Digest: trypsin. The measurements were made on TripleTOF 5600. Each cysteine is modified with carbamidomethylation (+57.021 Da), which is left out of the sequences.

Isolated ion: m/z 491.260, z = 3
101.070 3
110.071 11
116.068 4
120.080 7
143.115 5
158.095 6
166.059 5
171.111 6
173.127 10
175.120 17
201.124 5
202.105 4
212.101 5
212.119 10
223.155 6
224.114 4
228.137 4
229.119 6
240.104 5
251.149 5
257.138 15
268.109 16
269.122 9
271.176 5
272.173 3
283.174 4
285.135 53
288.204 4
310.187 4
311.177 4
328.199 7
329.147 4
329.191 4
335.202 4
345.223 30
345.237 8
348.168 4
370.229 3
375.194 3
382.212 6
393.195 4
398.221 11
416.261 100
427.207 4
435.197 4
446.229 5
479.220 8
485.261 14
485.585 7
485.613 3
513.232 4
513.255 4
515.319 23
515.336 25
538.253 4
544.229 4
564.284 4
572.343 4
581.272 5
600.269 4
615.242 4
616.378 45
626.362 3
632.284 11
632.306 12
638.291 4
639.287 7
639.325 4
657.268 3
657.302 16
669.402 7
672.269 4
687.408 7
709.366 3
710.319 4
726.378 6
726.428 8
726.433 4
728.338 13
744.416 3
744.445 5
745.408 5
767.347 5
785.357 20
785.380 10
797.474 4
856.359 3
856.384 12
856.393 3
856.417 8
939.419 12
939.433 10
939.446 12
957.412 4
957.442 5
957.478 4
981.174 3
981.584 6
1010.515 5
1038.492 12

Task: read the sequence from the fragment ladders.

The precursor at m/z 491.260, charge 3+, has a neutral mass of 1470.758 Da.

The y series is read from the C-terminus and starts from water plus a proton (19.018):
y1 175.120: +156.102 = R
y2 288.204: +113.084 = L/I
y3 345.223: +57.019 = G
y4 416.261: +71.038 = A
y5 515.336: +99.075 = V
y6 616.378: +101.042 = T
y7 687.408: +71.030 = A
y8 744.445: +57.037 = G
Delta (MH+ - last y): 727.32 = a gap, not read here

b ladder, starting at 1.007 for a proton, read from the N-terminus:
b2 285.135: +284.128 = possibly F + H
b3 398.221: +113.086 = L/I
b4 513.255: +115.034 = D
b5 600.269: +87.014 = S
b6 657.302: +57.033 = G
b7 728.338: +71.036 = A
b8 785.357: +57.019 = G
b9 856.393: +71.036 = A
b10 957.442: +101.049 = T

Result: [284.128]LDSGAGATVAGLR, incomplete where a mass is shown. I and L are not distinguished.

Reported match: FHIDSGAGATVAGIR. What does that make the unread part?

284.128: FH, 284.127 by calculation
Whole peptide: calculated 1470.758 Da, measured 1470.758.

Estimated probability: 0.99
Fragment annotation:
  416.261 y(4)+
  285.135 b(2)+
  616.378 y(6)+
  345.223 y(3)+
  515.336 y(5)+
  785.357 b(8)+
  175.120 y(1)+
  657.302 b(6)+
  257.138 a(2)+
  485.261 prec-H2O+++
  728.338 b(7)+
  1038.492 b(11)-H2O+
  398.221 b(3)+
  110.071 imm H
  939.433 b(10)-H2O+
  173.127 internal TV-CO
  726.428 y(8)-H2O+
  479.220 b(10)++
  687.408 y(7)+
  669.402 y(7)-H2O+
  485.585 prec-NH3+++
  120.080 imm F
  639.287 b(6)-H2O+
  328.199 y(3)-NH3+
  158.095 y(1)-NH3+
  223.155 internal HI-CO
  229.119 internal ID
  767.347 b(8)-H2O+
  271.176 y(2)-NH3+
  957.442 b(10)+
  201.124 internal TV
  251.149 internal HI
  744.445 y(8)+
  513.255 b(4)+
  564.284 b(12)++
  288.204 y(2)+
  335.202 y(7)-H2O++
  228.137 internal VAG
  797.474 y(9)-H2O+
  329.147 b(6)++
  710.319 b(7)-H2O+
  600.269 b(5)+
  856.393 b(9)+
  370.229 a(3)+